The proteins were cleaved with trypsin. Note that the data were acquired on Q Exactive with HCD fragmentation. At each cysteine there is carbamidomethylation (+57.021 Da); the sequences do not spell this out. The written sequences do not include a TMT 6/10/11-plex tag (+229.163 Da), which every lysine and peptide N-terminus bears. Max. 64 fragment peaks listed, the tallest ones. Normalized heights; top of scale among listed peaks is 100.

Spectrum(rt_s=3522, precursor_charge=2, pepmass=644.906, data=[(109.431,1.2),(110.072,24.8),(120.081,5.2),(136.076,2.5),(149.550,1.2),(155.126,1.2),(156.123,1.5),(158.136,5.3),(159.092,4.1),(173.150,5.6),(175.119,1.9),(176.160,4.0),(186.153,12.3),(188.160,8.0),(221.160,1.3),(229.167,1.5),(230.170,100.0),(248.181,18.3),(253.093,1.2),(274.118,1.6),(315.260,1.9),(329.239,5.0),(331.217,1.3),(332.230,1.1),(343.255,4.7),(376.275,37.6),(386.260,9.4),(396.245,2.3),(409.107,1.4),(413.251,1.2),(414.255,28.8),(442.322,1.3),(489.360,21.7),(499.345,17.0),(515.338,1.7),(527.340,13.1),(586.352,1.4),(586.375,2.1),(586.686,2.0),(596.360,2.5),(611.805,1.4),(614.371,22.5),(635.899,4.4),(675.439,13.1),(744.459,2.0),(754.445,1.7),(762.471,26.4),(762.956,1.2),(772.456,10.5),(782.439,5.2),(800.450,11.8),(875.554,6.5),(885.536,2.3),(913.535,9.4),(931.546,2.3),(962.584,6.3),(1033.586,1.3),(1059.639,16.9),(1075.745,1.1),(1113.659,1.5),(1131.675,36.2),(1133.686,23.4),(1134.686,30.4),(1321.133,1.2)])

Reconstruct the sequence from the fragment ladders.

The neutral mass is 1287.797 Da for the 2+ precursor at m/z 644.906.

The y ladder begins at 19.018 (water plus a proton) and is read from the C-terminus:
y1 376.275: +357.257 = K(+229.16)
y2 489.360: +113.085 = L/I
y3 675.439: +186.079 = W
y4 762.471: +87.032 = S
y5 875.554: +113.083 = L/I
y6 962.584: +87.030 = S
Interval from the last y ion to the full peptide (MH+): 326.22 = P with the terminal +229.16

Series: b; read from: N-terminus; start: a proton (1.007):
b2 414.255: +413.248 = maybe P + S, after taking off the terminal +229.16; order not shown
b3 527.340: +113.085 = L/I
b4 614.371: +87.031 = S
b5 800.450: +186.079 = W
b6 913.535: +113.085 = L/I
Taking water and the last b ion from MH+ leaves 357.26 = K(+229.16)

matched_peptide = PSISWLK; calculated_mass = 1287.796 Da. Note that the steps do not separate L from I.

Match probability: 98%
Matched peaks: y1+ 376.275, y2+ 489.360, y3+ 675.439, y4+ 762.471, y5+ 875.554, y6+ 962.584, b2+ 414.255, b3+ 527.340, b4+ 614.371, b5+ 800.450, b6+ 913.535, y4-H2O+ 744.459, b2-H2O+ 396.245, b4-H2O+ 596.360, b5-H2O+ 782.439, a2+ 386.260, a3+ 499.345, a4+ 586.375, a5+ 772.456, a6+ 885.536, precursor-H2O++ 635.899, SW internal 274.118, imm. W 159.092, whole tag 230.170